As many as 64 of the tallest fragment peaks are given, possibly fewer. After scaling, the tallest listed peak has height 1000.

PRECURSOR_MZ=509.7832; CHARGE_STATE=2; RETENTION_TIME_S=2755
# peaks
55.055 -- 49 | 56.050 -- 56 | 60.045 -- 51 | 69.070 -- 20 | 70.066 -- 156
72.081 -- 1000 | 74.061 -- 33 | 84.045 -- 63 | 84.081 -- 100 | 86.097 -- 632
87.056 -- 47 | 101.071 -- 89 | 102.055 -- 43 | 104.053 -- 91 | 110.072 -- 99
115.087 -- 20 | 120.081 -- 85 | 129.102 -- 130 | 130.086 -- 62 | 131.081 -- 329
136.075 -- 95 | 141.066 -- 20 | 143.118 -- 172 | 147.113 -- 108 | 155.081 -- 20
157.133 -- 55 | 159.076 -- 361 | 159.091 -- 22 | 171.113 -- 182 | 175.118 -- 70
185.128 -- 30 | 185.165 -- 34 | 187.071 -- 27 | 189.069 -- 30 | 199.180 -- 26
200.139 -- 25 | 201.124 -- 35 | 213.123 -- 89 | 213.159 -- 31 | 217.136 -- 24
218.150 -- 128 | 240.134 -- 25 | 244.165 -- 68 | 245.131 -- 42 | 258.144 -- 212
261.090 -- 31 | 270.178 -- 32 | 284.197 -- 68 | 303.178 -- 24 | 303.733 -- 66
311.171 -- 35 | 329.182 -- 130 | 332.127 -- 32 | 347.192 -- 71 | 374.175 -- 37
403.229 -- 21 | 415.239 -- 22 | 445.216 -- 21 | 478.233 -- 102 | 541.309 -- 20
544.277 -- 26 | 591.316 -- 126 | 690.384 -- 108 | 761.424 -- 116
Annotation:
147.113: y1 +K
218.150: y2 +A
347.192: y3 +E
478.233: y4 +M
591.316: y5 +L
690.384: y6 +V
761.424: y7 +A
159.076: b2 +SA
258.144: b3 +V
329.182: b4 +A
129.102: y1-18
130.086: y1-17
200.139: y2-18
201.124: y2-17
141.066: b2-18
240.134: b3-18
311.171: b4-18
60.045: a1
131.081: a2
143.118: int AV-28
171.113: int AV
185.165: int VL-28
213.159: int VL
217.136: int LM-28
245.131: int LM
261.090: int ME
284.197: int AVL
332.127: int MEA
374.175: int LME
415.239: int AVLM
72.081: immonium V
84.045: immonium E-18
84.081: immonium K-17
86.097: immonium L/I
102.055: immonium E
104.053: immonium M
Peptide matches:
#1 SAVAVLMEAK: firm, 99%
Mods: none | Molecular formula: C44H79N11O14S | Matched intensity: 77% | Bond coverage: 8 of 9 | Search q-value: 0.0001 | Protein match: Cell division protein FtsI [Peptidoglycan synthetase] (FTRO_0012680, A0A3F3GWW0) | Protein's organism: Fructobacillus tropaeoli

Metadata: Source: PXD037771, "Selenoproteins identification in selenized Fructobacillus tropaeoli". Sampled organism(s): Fructobacillus tropaeoli. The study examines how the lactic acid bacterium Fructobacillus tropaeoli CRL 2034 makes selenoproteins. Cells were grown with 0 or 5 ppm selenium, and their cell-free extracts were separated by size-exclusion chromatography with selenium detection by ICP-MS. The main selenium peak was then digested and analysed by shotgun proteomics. Cell-free extract separated by SEC (Superdex 200) with ICP-MS detection of Se; main peak collected, reduced (DTT), alkylated (iodoacetamide), trypsin digested on filter; nanoLC C18 90 min gradient, Q Exactive HF MS/MS. Experimental condition: strain: CRL 2034; material: cell-free extract; medium: MRSf; time: 24 h growth; extract: size-exclusion chromatography selenium peak fraction, trypsin digest. The peptides result from digestion with trypsin. Fragmentation was carried out by HCD, with Q Exactive HF as the instrument.